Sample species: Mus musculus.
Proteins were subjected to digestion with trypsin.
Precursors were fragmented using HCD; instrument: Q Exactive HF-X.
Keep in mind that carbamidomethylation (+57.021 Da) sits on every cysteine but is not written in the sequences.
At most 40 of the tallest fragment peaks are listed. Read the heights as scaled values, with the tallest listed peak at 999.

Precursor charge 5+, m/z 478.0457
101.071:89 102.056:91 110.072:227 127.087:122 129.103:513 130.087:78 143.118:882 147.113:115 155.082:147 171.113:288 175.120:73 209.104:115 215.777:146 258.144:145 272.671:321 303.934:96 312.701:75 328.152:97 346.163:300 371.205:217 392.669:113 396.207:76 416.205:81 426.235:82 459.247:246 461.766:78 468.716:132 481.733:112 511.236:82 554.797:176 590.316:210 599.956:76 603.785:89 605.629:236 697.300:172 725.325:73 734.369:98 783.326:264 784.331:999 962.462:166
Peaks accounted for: y1 147.113, y6 734.369, y8 962.462, y8²⁺ 481.733, y17³⁺ 605.629, b2 209.104, b3 346.163, b4 459.247, y1-H2O 129.103, y1-NH3 130.087, y2-NH3 258.144, b3-H2O 328.152, Q immonium 101.071, E immonium 102.056, H immonium 110.072
Best candidate: AHHLIGAGHSSEVKPMTQTEQK 90%
Monoisotopic mass: 2385.1859 Da; Error: +2.6 ppm; Explained intensity: 34%; Backbone bonds with an ion: 7 of 21; Source protein: Interferon-induced helicase C domain-containing protein 1 (Ifih1, Q8R5F7); Taxon: Mus musculus; Precursor neutral mass: 2385.192 Da